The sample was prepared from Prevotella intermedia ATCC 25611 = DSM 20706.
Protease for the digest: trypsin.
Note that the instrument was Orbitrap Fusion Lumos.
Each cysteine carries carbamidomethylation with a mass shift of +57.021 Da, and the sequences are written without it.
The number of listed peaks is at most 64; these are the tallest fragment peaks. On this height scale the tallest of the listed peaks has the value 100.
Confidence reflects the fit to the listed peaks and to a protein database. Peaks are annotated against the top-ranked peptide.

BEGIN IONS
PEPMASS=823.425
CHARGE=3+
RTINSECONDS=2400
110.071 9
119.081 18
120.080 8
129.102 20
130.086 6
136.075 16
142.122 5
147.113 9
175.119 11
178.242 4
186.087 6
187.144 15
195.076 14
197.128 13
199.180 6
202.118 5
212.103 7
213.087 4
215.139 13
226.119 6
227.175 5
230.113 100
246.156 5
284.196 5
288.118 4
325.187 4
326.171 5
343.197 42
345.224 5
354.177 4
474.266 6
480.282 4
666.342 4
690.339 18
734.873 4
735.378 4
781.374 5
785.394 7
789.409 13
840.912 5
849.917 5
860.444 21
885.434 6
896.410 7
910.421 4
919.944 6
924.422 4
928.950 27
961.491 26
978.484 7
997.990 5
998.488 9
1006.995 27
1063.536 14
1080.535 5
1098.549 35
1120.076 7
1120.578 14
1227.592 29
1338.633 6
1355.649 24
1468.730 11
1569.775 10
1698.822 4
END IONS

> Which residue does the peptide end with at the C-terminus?
Residue: arginine (R).

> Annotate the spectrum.
110.071 -> Imm-H | 175.119 -> y1 | 187.144 -> int TL-CO | 197.128 -> int TL-H2O | 199.180 -> int LL-CO | 202.118 -> a2 | 212.103 -> b2-H2O | 213.087 -> b2-NH3 | 215.139 -> int TL | 227.175 -> int LL | 230.113 -> b2 | 246.156 -> y2 | 284.196 -> int LLG | 288.118 -> int SAE | 325.187 -> b3-H2O | 326.171 -> b3-NH3 | 343.197 -> b3 | 345.224 -> y3 | 474.266 -> y4 | 690.339 -> y6 | 734.873 -> y13++ | 735.378 -> y13++ isotope | 785.394 -> y14++ | 789.409 -> y7 | 840.912 -> y15-H2O++ | 849.917 -> y15++ | 860.444 -> y8 | 885.434 -> y16++ | 919.944 -> y17-H2O++ | 928.950 -> y17++ | 961.491 -> y9 | 978.484 -> y18++ | 998.488 -> y19-NH3++ | 1006.995 -> y19++ | 1063.536 -> y20++ | 1080.535 -> y10-H2O | 1098.549 -> y10 | 1120.076 -> y21++ | 1120.578 -> y21++ isotope | 1227.592 -> y11 | 1338.633 -> y12-NH3 | 1355.649 -> y12 | 1468.730 -> y13 | 1569.775 -> y14 | 1698.822 -> y15

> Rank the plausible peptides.
TQLLGVSAETLQEHTAVSEEVAR
Confidence: near certain

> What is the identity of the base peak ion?
m/z 230.113 corresponds to b2, i.e. the first 2 residues (TQ), charge 1+.

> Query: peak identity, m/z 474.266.
The identity of the m/z 474.266 peak is y4: the last 4 residues (EVAR), charge 1+.